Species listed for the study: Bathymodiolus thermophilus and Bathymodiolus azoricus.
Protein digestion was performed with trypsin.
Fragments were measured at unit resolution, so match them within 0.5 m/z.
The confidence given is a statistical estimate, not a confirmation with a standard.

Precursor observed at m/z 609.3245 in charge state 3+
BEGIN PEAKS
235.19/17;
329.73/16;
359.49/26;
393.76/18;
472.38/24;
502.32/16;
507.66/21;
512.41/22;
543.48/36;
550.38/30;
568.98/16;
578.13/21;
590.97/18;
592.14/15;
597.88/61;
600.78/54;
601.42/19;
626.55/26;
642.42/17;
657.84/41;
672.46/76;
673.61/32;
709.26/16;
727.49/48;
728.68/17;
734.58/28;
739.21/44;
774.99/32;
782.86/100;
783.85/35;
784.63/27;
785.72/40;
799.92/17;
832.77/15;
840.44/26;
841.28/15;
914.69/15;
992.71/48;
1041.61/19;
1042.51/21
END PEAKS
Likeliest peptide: DFSYLTGQEIEAIVIK (0.99)
PTMs: none | Chemical formula: C84H132N18O27 | Calculated mass: 1824.9509 Da | Cleavages seen: 12 of 15 | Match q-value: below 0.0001 | Order not shown by the fragments: D1-F2, G7-Q8, V14-I15
Interpreted peaks:
359.49 y3
472.38 y4
543.48 y5
672.46 y6
785.72 y7
914.69 y8
550.38 y10(2+)
600.78 y11(2+)
657.84 y12(2+)
739.21 y13(2+)
782.86 y14(2+)
626.55 b5
727.49 b6
1041.61 b9
578.13 b10(2+)
642.42 b11(2+)
734.58 b13(2+)
840.44 b15(2+)
512.41 b9-H2O(2+)
568.98 b10-H2O(2+)
774.99 b14-H2O(2+)
235.19 a2
673.61 y6 M+1
728.68 b6 M+1